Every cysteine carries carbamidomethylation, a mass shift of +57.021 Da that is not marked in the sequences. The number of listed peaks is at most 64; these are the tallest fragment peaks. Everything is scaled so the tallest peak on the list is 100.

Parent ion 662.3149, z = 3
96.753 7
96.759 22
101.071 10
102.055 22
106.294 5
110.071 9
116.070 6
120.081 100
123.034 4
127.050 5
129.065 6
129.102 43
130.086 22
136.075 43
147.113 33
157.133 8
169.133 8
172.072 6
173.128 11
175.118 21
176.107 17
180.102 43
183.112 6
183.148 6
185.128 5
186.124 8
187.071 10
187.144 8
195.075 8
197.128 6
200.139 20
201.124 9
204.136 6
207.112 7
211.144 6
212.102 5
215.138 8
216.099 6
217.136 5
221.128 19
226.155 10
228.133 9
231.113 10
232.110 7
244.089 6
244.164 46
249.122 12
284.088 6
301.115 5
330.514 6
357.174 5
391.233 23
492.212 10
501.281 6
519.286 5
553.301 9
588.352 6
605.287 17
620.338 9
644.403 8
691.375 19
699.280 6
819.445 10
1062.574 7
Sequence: FTENILNGEEM[+15.9949]ATQFPK
Estimated confidence: 0.99
Chemical formula: C87H133N21O30S
Precursor mass error: -1.0 ppm
Cleavages seen: 9 of 16
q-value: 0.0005
Residues whose order the peaks leave open: F1-T2, E3-N4, L6-M11
Assigned peaks: Imm-Q at 101.07, Imm-E at 102.06, Imm-F at 120.08, y1-H2O at 129.10, y1-NH3 at 130.09, y1 at 147.11, a2 at 221.13, y2-H2O at 226.16, b2-H2O at 231.11, y2 at 244.16, b2 at 249.12, int NGE at 301.12, int ENI at 357.17, y3 at 391.23, b4 at 492.21, y4-H2O at 501.28, y4 at 519.29, b5 at 605.29, y5 at 620.34, y6 at 691.38

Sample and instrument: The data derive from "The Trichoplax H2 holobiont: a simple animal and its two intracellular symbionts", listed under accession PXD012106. Taxonomy: Trichoplax sp. H2. Conditions of this sample: material: whole animals. Proteolysis was carried out with trypsin. MS/MS on Q Exactive, fragmentation by HCD.